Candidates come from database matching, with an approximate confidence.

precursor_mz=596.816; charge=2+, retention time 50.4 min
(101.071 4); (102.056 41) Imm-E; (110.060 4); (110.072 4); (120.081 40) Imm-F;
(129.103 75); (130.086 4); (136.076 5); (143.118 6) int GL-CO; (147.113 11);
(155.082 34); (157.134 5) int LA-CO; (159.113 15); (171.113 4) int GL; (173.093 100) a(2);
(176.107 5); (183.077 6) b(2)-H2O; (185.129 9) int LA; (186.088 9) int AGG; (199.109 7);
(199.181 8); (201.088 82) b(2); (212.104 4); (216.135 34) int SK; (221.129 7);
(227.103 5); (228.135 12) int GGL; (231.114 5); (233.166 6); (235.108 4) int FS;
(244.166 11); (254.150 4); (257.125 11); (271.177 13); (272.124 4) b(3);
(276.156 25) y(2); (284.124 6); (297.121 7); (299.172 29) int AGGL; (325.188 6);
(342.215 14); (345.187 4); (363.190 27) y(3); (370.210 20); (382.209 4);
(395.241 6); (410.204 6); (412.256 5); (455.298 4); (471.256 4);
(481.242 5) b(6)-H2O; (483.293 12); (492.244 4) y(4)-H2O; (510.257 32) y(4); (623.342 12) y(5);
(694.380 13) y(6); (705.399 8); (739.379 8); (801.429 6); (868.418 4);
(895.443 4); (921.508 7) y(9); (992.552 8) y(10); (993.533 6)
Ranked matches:
1. AEAGGLAIFSKE (high)
Molecular formula: C53H85N13O18; Monoisotopic mass: 1191.6136 Da; Intensity explained: 58%; Bond coverage: 7 of 11; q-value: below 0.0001

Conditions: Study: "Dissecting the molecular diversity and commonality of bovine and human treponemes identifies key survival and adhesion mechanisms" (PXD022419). Sample details: material: cell pellet. Cleavage enzyme: trypsin. Instrument = Q Exactive.